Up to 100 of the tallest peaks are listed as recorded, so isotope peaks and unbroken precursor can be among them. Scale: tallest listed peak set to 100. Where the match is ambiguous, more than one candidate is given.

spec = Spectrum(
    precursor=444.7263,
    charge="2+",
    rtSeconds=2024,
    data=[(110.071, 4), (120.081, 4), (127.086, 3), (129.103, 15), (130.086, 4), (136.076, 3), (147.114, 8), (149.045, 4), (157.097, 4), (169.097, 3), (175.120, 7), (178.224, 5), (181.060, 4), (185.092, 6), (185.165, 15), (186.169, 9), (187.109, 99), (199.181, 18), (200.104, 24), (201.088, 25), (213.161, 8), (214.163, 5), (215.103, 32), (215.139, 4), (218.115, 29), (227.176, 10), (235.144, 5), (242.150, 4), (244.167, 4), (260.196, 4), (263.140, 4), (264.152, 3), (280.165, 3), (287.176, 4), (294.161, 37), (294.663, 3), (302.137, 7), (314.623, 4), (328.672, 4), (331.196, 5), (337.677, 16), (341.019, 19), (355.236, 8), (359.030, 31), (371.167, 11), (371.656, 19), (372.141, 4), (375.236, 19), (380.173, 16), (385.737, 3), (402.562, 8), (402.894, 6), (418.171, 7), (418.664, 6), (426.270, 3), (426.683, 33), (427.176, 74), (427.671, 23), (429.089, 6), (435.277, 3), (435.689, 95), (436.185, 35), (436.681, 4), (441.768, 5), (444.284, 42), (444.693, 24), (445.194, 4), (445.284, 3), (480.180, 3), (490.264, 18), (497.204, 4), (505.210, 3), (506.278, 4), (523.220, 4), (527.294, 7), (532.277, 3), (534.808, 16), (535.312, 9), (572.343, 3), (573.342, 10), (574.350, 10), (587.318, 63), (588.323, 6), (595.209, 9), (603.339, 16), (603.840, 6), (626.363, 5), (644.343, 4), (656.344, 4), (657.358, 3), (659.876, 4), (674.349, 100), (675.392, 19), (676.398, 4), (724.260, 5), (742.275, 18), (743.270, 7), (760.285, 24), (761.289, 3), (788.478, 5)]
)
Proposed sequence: DVSPDSLR
Posterior probability: 95%
Mods: none; Calculated monoisotopic mass: 887.4349 Da; Explained intensity: 30%; Backbone bonds with an ion: 5 of 7; Observed mass: 887.438 Da
Peak assignments:
m/z 175.12: y1
m/z 187.11: a2
m/z 215.10: b2
m/z 294.16: y5²⁺
m/z 294.66: y5²⁺ 13C
m/z 302.14: b3
m/z 328.67: y6-H2O²⁺
m/z 337.68: y6²⁺
m/z 375.24: y3
m/z 490.26: y4
m/z 587.32: y5
m/z 588.32: y5 13C
m/z 656.34: y6-H2O
m/z 674.35: y6

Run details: The enzyme used for digestion was trypsin. Instrument = Orbitrap Fusion Lumos; fragmentation = HCD.